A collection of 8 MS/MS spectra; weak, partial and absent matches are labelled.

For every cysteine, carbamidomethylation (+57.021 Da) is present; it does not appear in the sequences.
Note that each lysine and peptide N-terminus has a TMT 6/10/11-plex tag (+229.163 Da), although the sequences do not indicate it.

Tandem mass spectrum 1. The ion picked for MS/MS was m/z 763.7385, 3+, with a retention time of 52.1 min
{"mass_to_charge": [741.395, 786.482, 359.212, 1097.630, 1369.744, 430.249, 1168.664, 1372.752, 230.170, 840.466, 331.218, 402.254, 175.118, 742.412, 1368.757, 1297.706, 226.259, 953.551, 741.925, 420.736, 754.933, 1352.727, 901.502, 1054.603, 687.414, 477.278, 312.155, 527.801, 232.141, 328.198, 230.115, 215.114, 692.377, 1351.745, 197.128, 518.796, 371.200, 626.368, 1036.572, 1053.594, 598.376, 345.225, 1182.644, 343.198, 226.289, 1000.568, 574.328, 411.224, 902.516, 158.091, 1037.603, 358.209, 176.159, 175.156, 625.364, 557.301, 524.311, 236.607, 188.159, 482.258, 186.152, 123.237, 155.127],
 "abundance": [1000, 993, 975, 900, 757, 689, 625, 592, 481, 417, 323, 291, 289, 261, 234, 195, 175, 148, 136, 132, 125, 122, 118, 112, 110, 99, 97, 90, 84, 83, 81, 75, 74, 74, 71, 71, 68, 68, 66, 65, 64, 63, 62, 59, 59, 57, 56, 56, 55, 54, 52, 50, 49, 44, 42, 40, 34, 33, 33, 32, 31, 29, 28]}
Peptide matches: no reliable match

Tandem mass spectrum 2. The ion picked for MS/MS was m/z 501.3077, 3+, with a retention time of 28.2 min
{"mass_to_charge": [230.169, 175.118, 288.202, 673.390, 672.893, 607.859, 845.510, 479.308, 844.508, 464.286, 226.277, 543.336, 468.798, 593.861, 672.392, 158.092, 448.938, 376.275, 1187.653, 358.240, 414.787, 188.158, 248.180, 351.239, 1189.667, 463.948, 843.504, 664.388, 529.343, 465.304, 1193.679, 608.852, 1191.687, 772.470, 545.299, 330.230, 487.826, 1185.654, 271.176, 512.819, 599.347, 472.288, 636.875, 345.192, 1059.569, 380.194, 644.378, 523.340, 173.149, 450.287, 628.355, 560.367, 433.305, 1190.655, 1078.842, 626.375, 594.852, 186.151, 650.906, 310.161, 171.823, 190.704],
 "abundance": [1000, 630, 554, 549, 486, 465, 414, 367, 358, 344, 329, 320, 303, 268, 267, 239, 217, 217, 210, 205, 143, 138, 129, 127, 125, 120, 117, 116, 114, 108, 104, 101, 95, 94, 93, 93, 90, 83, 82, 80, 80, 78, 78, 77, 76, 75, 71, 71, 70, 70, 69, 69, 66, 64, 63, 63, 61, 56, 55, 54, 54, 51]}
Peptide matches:
1. QKIEQELR, 70%
Assigned peaks: 230.169 whole tag, 175.118 y1, 288.202 y2, 607.859 b6++, 479.308 b4++, 543.336 b5++, 158.092 y1-NH3, 414.787 b3++, 545.299 y4, 330.230 a1, 271.176 y2-NH3, 599.347 b6-NH3++

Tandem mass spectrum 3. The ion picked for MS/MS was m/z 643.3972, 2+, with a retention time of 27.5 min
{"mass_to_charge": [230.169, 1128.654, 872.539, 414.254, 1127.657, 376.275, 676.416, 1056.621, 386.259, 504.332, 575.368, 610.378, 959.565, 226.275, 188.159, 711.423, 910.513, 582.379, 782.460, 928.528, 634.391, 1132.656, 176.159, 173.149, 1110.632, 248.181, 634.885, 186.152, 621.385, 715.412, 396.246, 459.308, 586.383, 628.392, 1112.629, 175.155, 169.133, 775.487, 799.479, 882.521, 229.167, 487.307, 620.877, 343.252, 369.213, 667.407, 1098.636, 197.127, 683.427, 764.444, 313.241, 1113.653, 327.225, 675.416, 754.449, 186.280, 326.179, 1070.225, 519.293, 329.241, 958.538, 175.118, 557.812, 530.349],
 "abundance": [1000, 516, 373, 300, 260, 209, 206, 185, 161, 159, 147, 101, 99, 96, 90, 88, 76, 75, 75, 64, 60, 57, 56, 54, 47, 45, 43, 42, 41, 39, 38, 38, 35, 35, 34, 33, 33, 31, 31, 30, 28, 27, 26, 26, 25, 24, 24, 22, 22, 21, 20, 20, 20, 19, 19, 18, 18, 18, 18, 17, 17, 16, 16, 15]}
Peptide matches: none found

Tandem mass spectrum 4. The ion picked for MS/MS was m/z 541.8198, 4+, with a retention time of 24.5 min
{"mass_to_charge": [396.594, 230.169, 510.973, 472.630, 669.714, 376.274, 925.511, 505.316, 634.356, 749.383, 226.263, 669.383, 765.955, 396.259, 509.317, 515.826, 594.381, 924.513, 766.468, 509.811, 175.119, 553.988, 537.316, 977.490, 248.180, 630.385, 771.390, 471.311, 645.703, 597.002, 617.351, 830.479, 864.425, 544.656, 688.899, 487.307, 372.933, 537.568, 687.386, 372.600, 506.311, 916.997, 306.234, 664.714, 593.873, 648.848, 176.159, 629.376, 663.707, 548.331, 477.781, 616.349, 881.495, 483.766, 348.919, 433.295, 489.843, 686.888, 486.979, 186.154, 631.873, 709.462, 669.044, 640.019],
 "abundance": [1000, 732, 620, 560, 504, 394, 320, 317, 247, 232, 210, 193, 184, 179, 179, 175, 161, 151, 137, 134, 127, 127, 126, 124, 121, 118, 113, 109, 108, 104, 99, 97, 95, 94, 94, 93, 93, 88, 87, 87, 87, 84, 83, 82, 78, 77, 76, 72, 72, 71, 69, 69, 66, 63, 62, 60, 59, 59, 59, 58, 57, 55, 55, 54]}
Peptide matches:
1. KKQDLDDEEK, 85%
Species: Homo sapiens
Order taken from the database: K1-D4
Assigned peaks: 396.594 b4+++, 230.169 whole tag, 510.973 b7+++, 472.630 b6+++, 376.274 y1, 505.316 y2, 634.356 y3, 749.383 y4, 765.955 b7++, 594.381 b4++, 553.988 b8+++, 537.316 p-H2O++++, 977.490 y6, 597.002 b9+++, 830.479 b8++, 864.425 y5, 487.307 y2-H2O, 537.568 p-NH3++++, 616.349 y3-H2O

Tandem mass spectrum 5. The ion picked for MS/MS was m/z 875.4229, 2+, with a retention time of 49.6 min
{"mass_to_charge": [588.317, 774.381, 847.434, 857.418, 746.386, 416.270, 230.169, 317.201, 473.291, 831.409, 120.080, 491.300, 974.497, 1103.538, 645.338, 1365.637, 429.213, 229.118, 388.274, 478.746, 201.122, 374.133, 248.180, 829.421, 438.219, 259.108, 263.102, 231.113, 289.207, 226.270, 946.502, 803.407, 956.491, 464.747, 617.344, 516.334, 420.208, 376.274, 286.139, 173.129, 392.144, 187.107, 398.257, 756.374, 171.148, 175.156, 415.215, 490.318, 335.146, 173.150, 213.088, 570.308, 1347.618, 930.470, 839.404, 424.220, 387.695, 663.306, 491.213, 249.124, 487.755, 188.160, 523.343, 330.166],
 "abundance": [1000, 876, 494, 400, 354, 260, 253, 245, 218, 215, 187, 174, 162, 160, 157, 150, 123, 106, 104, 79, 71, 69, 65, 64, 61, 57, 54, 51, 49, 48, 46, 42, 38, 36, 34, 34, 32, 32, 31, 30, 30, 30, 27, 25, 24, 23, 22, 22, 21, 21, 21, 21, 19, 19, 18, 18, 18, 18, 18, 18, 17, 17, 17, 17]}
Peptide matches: not identified

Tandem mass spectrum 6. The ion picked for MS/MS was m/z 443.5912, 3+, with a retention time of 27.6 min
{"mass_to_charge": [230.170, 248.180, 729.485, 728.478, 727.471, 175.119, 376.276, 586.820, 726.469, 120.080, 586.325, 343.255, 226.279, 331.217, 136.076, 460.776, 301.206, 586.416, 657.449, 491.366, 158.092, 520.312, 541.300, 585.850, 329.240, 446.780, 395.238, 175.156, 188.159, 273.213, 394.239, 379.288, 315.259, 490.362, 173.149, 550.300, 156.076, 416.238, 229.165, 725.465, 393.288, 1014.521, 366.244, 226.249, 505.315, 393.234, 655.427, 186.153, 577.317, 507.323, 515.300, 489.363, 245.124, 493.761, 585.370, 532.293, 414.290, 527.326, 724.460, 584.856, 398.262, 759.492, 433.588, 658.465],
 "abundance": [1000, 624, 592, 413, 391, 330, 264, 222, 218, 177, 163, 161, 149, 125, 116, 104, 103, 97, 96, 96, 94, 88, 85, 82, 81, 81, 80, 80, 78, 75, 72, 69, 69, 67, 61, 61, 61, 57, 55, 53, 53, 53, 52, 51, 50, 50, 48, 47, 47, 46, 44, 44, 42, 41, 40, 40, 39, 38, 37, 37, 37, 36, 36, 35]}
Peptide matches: not identified

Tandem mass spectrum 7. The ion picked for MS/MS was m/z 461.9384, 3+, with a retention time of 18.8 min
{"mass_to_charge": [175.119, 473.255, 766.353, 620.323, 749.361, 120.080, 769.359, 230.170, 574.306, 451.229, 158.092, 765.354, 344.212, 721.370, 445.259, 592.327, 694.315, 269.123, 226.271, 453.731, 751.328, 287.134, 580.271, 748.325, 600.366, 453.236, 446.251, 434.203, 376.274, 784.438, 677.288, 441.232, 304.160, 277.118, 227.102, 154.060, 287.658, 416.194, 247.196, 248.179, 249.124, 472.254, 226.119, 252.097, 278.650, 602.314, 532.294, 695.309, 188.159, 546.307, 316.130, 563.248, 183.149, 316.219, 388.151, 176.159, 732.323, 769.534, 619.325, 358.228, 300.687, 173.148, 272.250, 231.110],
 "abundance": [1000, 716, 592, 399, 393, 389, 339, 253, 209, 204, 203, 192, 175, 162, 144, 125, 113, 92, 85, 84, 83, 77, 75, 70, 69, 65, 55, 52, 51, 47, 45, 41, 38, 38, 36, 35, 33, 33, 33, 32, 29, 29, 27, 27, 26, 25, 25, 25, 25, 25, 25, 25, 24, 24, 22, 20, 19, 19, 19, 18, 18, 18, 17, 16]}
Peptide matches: no reliable match

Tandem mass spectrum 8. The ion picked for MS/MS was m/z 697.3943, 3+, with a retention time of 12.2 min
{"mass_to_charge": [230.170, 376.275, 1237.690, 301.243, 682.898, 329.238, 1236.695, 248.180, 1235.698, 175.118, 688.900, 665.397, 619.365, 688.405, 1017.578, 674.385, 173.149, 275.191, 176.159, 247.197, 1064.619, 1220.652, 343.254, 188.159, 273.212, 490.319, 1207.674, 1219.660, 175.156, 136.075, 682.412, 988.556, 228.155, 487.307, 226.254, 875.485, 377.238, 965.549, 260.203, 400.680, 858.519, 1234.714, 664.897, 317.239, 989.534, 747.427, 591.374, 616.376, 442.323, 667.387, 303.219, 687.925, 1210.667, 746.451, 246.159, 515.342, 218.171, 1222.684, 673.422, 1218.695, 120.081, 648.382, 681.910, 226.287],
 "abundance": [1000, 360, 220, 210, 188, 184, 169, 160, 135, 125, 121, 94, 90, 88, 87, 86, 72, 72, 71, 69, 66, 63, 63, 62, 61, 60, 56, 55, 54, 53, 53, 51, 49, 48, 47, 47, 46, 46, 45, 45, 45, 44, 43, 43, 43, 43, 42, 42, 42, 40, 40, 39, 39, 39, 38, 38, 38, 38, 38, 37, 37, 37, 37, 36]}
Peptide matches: no peptide assigned

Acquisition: Material from Homo sapiens was analysed. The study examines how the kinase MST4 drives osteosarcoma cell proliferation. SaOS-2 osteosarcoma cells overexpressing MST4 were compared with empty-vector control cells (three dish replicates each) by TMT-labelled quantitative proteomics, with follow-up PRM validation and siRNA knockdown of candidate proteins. Conditions of this sample: strain: SaOS-2; material: osteosarcoma cells; tmt mix: MST4 overexpression and empty vector control, three replicates each. The enzyme used for digestion was trypsin. Acquisition: HCD on Orbitrap Fusion.